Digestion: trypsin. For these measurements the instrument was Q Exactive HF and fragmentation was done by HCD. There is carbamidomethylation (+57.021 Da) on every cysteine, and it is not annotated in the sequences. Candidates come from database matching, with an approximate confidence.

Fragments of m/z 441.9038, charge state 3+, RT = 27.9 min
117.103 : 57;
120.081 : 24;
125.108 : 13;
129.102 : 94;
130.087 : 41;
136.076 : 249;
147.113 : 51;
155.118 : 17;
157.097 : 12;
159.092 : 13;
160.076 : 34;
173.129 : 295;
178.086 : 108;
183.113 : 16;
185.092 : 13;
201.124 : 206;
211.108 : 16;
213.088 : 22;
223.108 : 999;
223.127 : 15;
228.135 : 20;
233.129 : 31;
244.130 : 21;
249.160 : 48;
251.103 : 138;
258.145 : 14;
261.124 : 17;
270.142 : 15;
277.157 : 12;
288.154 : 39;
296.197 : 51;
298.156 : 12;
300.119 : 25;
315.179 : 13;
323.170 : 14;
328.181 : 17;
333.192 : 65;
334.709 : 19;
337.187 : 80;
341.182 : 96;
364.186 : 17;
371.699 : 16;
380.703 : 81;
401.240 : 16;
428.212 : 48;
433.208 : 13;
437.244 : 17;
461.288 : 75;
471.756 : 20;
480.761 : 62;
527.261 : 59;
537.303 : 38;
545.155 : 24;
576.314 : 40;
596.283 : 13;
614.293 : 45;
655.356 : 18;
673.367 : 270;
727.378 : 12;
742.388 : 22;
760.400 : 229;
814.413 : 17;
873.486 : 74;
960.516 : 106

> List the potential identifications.
SYLSLSPDKWK
Confidence: 99%

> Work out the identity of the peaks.
129.102 (y1-H2O); 130.087 (y1-NH3); 136.076 (imm. Y); 147.113 (y1); 157.097 (internal SP-CO); 159.092 (imm. W); 173.129 (internal LS-CO); 183.113 (internal LS-H2O); 185.092 (internal SP); 201.124 (internal LS); 213.088 (internal PD); 223.108 (a2); 244.130 (internal DK); 249.160 (internal YL-CO); 251.103 (b2); 277.157 (internal YL); 288.154 (internal SLS); 300.119 (internal SPD); 315.179 (y2-H2O); 328.181 (y5-H2O(2+)); 333.192 (y2); 337.187 (y5(2+)); 341.182 (internal PDK); 364.186 (b3); 371.699 (y6-H2O(2+)); 380.703 (y6(2+)); 401.240 (internal LSLS); 428.212 (internal SPDK); 433.208 (b4-H2O); 437.244 (y7(2+)); 461.288 (y3); 471.756 (y8-H2O(2+)); 480.761 (y8(2+)); 527.261 (internal PDKW); 537.303 (y9(2+)); 576.314 (y4); 655.356 (y5-H2O); 673.367 (y5); 742.388 (y6-H2O); 760.400 (y6); 873.486 (y7); 960.516 (y8)

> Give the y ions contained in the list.
y1, y2, y3, y4, y5, y6, y7, y8 and y9.

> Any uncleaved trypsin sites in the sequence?
n = 1; after K9.

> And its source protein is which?
Ig-like domain-containing protein (A0A452QA21, Ursus americanus), residues 79 to 89 (not unique: other genes encoding it, 8).

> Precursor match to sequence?
Against the calculated m/z of 441.9030, the error is +1.9 ppm.